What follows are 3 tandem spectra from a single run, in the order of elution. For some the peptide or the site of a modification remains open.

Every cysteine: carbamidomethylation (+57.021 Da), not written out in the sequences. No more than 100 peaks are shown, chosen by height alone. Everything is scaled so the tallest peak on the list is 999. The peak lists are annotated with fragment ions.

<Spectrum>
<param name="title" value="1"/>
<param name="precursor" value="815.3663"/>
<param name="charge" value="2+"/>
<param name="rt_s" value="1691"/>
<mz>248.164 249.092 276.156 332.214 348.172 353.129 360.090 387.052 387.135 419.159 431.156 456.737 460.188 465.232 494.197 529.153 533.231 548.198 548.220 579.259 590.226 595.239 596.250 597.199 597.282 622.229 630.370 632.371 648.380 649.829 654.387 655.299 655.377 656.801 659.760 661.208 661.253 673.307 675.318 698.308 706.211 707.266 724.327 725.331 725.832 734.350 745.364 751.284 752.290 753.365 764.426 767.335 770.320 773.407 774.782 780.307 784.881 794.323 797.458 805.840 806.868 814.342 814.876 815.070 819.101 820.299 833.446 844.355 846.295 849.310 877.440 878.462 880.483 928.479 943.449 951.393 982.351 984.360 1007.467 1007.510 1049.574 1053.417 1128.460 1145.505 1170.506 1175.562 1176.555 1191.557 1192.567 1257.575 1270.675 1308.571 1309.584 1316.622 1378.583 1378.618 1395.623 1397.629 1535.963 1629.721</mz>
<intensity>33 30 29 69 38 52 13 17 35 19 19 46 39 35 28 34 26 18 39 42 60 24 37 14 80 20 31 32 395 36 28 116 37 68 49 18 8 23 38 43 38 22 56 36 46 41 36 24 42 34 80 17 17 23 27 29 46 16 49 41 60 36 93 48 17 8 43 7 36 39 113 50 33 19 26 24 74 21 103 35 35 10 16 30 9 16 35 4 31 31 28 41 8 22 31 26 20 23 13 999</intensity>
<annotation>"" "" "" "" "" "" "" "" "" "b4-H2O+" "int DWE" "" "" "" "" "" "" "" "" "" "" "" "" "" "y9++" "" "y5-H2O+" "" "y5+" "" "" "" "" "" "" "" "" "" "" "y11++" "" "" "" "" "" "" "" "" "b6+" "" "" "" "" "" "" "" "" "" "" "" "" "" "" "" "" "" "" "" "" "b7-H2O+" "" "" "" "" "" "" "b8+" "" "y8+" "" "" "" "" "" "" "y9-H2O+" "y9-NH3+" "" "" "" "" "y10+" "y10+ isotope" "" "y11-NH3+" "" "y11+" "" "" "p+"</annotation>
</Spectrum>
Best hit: YASDWEN[Deamidated]DPTFKR
Probability correct: 90%
Runners-up: nothing close

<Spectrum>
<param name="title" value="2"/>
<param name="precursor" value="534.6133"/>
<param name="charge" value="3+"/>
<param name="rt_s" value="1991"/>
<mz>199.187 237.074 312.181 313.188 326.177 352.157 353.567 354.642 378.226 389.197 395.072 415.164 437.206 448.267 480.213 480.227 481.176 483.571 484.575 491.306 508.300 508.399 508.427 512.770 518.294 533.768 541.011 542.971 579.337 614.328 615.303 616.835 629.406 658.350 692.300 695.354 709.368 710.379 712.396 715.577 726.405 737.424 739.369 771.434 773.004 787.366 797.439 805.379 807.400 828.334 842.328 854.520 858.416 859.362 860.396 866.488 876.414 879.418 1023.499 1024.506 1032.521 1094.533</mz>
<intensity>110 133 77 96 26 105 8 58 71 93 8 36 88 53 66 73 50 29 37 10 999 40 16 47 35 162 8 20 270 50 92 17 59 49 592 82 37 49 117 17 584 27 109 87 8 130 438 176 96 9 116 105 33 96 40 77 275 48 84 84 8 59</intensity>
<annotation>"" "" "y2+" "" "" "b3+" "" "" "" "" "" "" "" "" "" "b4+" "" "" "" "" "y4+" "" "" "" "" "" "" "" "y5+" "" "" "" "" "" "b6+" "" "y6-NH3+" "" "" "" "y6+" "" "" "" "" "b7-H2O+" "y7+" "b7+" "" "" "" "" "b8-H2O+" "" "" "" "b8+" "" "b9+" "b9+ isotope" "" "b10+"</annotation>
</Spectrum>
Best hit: DHVQPN[Deamidated]LAFAPVHR
Probability correct: 95%
Runners-up: nothing close

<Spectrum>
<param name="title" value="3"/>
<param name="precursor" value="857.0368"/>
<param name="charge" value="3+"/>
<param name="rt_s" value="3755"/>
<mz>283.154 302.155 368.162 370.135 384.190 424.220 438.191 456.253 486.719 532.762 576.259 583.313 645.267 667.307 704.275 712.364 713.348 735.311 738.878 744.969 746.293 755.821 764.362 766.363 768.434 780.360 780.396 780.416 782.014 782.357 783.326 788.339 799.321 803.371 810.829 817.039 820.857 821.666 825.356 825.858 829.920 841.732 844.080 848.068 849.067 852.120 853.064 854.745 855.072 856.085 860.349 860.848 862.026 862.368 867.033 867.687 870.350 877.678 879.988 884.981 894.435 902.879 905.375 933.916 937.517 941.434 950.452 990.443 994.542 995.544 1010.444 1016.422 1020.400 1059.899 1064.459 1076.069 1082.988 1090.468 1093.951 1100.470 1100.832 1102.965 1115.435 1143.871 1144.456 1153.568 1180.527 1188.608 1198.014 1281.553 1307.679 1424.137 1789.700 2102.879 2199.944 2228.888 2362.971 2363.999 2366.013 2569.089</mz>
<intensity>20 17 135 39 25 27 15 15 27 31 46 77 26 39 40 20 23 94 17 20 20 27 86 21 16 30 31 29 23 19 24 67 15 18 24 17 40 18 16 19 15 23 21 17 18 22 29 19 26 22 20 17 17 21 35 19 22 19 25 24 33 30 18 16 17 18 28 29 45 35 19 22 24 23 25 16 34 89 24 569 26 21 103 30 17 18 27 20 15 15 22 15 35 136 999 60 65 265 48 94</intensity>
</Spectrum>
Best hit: none found

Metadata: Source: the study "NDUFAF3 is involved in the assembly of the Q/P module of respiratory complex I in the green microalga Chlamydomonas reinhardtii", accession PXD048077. The biological source of the sample is Chlamydomonas reinhardtii. Experimental condition: material: purified mitochondria; extract: immunoprecipitation eluate. Protein cleavage by trypsin. Spectra from Q Exactive.